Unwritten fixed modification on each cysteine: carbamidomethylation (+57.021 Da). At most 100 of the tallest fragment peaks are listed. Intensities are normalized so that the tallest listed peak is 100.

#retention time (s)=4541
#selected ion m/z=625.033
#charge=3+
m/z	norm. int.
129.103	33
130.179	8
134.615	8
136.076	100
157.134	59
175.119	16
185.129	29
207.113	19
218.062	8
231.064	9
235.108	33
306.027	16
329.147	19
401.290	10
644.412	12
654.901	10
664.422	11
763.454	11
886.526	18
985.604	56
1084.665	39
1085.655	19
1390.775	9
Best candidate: LAYAEQLVVELKDIIR
Match confidence: 0.99
Alternatives: none
Molecular formula: C86H145N21O25
Calculated mass: 1872.0720 Da
Intensity explained: 78%
Protein's organism: Homo sapiens
Neutral mass: 1872.077 Da
Residues whose order the peaks leave open: L1-A2, A4-L7, E10-L11, K12-D13
What each peak is: Imm-Y at 136.08 | a2 at 157.13 | y1 at 175.12 | b2 at 185.13 | AY-28 internal at 207.11 | AY internal at 235.11 | AEQ internal at 329.15 | y3 at 401.29 | y5 at 644.41 | y11-17^2 at 654.90 | y13^2 at 763.45 | y7 at 886.53 | y8 at 985.60 | y9 at 1084.67

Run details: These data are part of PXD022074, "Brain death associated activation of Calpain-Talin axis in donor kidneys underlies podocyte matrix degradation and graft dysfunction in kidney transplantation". The sample is from Homo sapiens. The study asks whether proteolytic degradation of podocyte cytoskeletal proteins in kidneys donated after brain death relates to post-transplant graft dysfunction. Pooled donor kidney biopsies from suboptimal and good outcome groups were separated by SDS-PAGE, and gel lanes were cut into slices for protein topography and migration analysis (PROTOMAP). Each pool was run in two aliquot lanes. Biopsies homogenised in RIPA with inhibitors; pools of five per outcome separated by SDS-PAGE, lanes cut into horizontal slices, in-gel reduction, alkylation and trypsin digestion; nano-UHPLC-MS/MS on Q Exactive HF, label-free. Sample details: run type: fraction series; material: kidney cortex biopsy, pooled; fraction: gel slice 03. Enzymatic digestion was performed using trypsin. Mass spectrometer used: Q Exactive HF.